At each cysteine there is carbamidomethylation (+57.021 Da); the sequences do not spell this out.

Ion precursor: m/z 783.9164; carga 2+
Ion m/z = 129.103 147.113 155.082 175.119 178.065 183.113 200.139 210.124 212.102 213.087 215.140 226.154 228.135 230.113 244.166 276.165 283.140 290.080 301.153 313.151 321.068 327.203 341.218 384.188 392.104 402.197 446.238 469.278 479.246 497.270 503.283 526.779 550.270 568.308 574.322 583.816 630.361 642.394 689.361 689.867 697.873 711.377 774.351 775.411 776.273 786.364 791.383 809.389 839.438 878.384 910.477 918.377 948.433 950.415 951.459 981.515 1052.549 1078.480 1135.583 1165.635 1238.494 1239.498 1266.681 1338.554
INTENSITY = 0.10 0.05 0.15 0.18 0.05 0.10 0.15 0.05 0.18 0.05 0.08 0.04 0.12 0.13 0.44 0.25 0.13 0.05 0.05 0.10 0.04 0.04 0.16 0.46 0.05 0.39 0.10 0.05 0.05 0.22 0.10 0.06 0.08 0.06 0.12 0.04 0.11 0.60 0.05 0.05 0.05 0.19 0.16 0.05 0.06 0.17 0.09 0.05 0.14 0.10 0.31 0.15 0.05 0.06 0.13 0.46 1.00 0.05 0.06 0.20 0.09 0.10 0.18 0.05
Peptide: ATQTIAAAQHAASTPK
Certainty: 99%
Other candidates: none
Mods: none | Chemical formula: C66H111N21O23 | Monoisotopic mass: 1565.8162 Da | Bonds covered: 13 of 15 | Source protein: Talin-1 (TLN1, Q9Y490) | Organism: Homo sapiens | Order not shown by the fragments: A1-T2, S13-T14
Identified fragments: {"147.11": "y1", "244.17": "y2", "503.28": "y5", "574.32": "y6", "711.38": "y7", "839.44": "y8", "910.48": "y9", "981.52": "y10", "1052.55": "y11", "526.78": "y11²⁺", "1165.64": "y12", "1266.68": "y13", "697.87": "y14²⁺", "301.15": "b3", "402.20": "b4", "1135.58": "b12", "129.10": "y1-H2O", "226.15": "y2-H2O", "327.20": "y3-H2O", "689.36": "y14-NH3²⁺", "155.08": "b2-H2O", "283.14": "b3-H2O", "384.19": "b4-H2O", "497.27": "b5-H2O", "568.31": "b6-H2O", "775.41": "precursor-NH3²⁺", "212.10": "internal TQ-H2O", "215.14": "internal TI", "230.11": "internal TQ", "689.87": "y14-NH3²⁺ 13C"}

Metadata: The sample analysed here came from Homo sapiens. Experimental condition: material: peripheral blood mononuclear cell nuclear extract; treatment: none (nuclear proteome); extract: nuclear extract, FASP digest; method: label-free, UPS2 spike-in. Fragmentation type: HCD.